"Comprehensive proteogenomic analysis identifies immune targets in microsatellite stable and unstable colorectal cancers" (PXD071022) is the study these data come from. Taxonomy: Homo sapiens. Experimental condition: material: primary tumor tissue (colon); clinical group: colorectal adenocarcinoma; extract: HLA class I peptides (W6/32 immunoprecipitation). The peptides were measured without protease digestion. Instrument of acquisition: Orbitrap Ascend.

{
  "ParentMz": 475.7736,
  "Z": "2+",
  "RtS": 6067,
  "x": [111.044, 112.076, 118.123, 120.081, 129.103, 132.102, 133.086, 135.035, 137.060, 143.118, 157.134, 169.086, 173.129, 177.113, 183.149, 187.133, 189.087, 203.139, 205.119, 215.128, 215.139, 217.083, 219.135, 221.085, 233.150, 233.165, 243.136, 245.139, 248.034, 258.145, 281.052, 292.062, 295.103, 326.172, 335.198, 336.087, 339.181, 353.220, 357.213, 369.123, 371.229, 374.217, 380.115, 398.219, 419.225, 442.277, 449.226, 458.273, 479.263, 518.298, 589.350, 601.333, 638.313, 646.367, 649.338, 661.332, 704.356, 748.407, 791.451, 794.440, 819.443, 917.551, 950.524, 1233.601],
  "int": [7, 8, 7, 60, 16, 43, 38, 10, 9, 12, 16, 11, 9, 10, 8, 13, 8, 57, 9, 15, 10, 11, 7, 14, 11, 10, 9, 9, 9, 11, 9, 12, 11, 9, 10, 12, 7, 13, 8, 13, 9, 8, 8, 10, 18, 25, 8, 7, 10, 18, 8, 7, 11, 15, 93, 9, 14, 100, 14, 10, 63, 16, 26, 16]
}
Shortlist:
1. KEIFMVAL (99%)
Elemental formula: C45H75N9O11S | Precursor error: +2.1 ppm | Matched intensity: 47% | Bonds covered: 6 of 7 | Taxon: Homo sapiens | Precursor neutral mass: 949.533 Da | Residues the ladder does not order: K1-E2
Annotation: 748.407 b6; 649.338 b5; 819.443 b7; 120.081 F immonium; 203.139 y2; 132.102 y1; 518.298 b4; 791.451 a7; 353.220 b3-H2O; 258.145 b2; 215.139 internal EI-CO; 371.229 b3; 243.136 internal EI; 449.226 internal FMVA